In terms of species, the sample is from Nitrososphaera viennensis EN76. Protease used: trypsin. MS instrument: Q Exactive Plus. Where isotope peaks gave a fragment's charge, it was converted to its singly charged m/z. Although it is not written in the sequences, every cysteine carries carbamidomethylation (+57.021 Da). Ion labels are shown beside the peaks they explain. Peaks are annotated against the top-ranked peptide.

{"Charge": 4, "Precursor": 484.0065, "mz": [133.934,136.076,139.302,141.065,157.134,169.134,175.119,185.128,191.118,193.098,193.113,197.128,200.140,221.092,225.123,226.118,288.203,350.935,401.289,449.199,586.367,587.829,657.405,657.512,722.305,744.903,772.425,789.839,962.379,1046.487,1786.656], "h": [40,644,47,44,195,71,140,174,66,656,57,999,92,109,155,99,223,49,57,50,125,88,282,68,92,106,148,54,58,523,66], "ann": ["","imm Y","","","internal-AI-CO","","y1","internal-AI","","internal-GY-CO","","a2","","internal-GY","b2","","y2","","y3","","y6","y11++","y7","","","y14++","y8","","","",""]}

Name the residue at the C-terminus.
Arginine, R.

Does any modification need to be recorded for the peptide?
Yes, namely cyclisation to pyroglutamate on the N-terminus.

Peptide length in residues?
It contains 18 residues.

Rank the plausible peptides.
#1 [Gln->pyro-Glu]-QIGYNLSHHKDAGGAIIR 99%

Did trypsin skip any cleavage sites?
Count: 1. Location: after K10.